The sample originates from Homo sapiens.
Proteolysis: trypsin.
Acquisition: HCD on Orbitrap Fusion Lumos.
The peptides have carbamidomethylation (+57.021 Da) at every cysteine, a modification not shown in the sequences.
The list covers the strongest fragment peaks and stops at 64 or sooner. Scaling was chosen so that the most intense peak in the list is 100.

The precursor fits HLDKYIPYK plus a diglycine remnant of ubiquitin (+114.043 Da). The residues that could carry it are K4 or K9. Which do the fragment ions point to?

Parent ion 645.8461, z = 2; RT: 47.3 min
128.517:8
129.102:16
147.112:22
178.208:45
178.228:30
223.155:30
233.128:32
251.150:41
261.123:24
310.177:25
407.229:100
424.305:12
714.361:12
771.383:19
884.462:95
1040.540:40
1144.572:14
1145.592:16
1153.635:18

The modification sits at K4, so the peptide is HLDK[GG]YIPYK. Looking at y2 at 310.177, y3 at 407.229 and b6 at 884.462, the match is with K4, not with K9.

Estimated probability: 0.99
What each peak is:
129.102 → y1-H2O
147.112 → y1
223.155 → a2
233.128 → int. PY-CO
251.150 → b2
261.123 → int. PY
310.177 → y2
407.229 → y3
771.383 → b5
884.462 → b6
1040.540 → y7
1144.572 → b8
1153.635 → y8